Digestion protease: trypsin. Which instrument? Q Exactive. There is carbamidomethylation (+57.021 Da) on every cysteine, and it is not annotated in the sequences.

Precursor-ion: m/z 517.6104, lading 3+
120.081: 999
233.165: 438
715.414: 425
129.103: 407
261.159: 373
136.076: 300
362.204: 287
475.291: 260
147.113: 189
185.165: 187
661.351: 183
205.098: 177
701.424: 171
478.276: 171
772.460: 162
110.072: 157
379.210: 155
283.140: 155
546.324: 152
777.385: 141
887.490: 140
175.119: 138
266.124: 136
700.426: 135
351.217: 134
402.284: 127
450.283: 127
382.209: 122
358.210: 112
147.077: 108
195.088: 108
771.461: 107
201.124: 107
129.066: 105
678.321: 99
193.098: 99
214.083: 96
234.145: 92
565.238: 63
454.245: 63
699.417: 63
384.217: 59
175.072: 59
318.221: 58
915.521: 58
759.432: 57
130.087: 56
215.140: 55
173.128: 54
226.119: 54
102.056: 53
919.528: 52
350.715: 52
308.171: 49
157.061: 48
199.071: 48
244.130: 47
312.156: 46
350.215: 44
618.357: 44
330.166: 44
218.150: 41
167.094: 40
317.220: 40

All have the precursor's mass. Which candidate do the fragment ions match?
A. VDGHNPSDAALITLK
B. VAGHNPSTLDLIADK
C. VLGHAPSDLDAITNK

It is C, VLGHAPSDLDAITNK.

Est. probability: 0.99
Annotated peaks: imm. H at 110.072, y1-H2O at 129.103, y1-NH3 at 130.087, y1 at 147.113, a2 at 185.165, y2-NH3 at 244.130, y2 at 261.159, GHA internal at 266.124, LGH internal at 308.171, y3 at 362.204, y7-NH3(2+) at 379.210, a5 at 450.283, y4 at 475.291, b5 at 478.276, y5 at 546.324, y6 at 661.351, b8 at 777.385